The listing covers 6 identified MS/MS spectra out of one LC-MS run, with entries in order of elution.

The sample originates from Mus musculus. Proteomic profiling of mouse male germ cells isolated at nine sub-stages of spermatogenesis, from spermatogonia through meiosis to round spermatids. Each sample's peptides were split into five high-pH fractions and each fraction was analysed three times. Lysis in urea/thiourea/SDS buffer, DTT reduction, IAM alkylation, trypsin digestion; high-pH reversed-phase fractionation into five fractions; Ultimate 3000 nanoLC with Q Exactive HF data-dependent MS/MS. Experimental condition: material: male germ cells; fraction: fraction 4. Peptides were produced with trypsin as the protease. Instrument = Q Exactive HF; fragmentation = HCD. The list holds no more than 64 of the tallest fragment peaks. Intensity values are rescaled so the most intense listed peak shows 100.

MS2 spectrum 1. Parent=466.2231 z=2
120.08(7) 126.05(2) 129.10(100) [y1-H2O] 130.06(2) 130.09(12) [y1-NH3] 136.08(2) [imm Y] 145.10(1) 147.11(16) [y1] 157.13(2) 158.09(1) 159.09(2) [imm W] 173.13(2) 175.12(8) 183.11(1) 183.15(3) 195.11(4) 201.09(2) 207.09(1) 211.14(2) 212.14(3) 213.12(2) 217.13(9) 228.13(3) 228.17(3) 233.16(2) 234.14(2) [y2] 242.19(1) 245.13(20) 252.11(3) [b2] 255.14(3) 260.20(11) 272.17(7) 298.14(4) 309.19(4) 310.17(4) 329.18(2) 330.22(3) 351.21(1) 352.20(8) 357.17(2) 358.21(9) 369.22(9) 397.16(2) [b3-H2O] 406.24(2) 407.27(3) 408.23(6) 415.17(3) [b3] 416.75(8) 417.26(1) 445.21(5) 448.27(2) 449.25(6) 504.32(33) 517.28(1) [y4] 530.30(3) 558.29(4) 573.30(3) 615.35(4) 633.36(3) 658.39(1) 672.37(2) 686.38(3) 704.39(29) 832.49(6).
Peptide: HNYPWSK
Probability correct: 90%
Mods: none
Precursor mass error: -3.4 ppm
Matched intensity: 34%
Source protein: Protein FAM91A1 (Fam91a1, Q3UVG3)
Likely co-fragmented peptide: VKAEPFIK, 2+, precursor 466.28. Ions: b2 228.17, y2 260.20, y3 407.27, y4 504.32, y5 633.36, b6 672.37, y6 704.39, y7 832.49

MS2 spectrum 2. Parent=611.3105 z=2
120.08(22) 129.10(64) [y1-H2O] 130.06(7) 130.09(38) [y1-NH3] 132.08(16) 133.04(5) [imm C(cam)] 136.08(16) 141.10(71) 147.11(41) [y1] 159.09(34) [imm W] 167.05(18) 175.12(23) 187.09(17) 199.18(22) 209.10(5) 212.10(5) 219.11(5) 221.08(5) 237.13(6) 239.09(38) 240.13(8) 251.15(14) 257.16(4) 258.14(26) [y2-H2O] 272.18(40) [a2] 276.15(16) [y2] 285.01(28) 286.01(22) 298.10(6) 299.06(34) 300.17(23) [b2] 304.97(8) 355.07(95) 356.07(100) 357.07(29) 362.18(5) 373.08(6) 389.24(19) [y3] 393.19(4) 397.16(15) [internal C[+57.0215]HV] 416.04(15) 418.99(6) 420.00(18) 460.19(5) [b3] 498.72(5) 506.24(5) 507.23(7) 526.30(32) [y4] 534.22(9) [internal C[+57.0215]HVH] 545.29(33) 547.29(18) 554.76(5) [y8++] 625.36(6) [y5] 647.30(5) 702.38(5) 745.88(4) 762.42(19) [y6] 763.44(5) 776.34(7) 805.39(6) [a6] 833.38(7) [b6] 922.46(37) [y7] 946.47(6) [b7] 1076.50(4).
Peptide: LWC[+57.0215]HVHLEK
Probability correct: 99%
Mods: carbamidomethylation on C3
Precursor mass error: -4.9 ppm
Matched intensity: 37%
Source protein: Tyrosine-protein kinase BAZ1B (Baz1b, Q9Z277)

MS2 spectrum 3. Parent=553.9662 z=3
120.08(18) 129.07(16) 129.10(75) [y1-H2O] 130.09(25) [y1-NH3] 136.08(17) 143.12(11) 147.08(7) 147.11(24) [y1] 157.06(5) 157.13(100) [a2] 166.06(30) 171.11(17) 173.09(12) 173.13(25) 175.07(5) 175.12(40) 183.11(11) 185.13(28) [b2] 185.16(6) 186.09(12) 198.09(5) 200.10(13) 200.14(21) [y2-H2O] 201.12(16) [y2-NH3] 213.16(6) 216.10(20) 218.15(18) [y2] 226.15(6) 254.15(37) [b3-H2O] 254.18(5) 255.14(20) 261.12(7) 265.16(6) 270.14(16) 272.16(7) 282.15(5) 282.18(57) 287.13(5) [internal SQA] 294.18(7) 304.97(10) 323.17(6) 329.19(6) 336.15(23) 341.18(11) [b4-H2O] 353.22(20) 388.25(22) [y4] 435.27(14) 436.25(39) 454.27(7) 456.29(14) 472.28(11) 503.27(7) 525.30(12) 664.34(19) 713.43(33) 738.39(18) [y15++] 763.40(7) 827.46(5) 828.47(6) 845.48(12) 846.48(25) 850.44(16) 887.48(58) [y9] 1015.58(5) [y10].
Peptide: ALSSSQAKPSSLDGLAK
Probability correct: 90%
Mods: none
Precursor mass error: -4.3 ppm
Matched intensity: 40%
Source protein: Adenine DNA glycosylase (Mutyh, Q99P21)

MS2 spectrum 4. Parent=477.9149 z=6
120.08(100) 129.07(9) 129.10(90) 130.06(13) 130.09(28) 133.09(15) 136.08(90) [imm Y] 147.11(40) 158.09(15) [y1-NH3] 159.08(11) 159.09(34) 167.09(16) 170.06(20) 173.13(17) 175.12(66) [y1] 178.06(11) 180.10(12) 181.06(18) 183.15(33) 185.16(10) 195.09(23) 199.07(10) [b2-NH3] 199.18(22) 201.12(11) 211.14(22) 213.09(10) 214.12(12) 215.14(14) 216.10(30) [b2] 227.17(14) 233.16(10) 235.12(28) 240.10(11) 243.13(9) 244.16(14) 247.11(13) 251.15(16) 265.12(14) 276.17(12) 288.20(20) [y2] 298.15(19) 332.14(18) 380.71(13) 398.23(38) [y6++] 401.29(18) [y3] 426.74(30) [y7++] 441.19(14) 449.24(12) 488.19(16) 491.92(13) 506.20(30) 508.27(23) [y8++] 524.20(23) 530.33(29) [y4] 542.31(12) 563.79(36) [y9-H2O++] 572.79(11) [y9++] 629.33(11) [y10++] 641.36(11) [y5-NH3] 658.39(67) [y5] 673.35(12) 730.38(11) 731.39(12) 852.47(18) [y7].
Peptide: SQQTYHSQHGKPLLLEYGHQELLR
Probability correct: 90%
Mods: none
Precursor mass error: -4.0 ppm
Matched intensity: 36%
Source protein: Galactose-1-phosphate uridylyltransferase (Galt, Q03249)

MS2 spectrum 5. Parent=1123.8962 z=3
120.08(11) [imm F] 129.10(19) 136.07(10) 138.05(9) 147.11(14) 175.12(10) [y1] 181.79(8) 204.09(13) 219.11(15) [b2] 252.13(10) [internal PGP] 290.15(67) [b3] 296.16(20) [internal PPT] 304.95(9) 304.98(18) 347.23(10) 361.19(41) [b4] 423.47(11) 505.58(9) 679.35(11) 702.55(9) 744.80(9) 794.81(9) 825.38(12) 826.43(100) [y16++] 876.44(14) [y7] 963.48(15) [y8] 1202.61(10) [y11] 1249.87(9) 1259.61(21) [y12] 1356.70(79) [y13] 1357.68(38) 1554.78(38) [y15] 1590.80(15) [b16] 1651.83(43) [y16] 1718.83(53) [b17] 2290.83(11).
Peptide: AFAAVPTVHPPENSATQPPTPGPAASPEQLSFR
Probability correct: 90%
Mods: none
Precursor mass error: -3.6 ppm
Matched intensity: 70%
Source protein: Protein scribble homolog (Scrib, Q80U72)

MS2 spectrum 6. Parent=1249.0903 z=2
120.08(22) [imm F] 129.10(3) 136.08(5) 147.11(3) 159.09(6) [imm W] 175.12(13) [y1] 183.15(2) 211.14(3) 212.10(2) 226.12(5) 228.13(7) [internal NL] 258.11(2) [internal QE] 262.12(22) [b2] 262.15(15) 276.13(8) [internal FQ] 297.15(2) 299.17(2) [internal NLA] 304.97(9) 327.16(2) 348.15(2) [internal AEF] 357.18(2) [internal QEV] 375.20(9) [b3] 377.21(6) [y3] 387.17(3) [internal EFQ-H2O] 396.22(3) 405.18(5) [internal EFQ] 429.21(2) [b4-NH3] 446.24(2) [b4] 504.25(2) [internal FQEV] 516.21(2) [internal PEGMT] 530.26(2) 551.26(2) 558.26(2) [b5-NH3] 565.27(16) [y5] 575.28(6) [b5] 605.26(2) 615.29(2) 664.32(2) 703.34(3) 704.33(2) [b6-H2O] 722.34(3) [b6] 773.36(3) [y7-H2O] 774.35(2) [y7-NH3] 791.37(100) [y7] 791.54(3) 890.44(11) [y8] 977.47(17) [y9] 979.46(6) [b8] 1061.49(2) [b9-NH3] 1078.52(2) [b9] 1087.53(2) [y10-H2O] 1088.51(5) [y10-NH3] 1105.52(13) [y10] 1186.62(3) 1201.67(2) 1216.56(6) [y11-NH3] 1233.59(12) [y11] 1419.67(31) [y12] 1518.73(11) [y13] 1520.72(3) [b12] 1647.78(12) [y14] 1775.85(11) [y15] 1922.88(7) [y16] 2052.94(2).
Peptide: FNLAEFQEVWQQSVPEGMTTR
Probability correct: 99%
Mods: none
Precursor mass error: -3.3 ppm
Matched intensity: 84%
Source protein: Sister chromatid cohesion protein DCC1 (DSCC1, Q14AI0)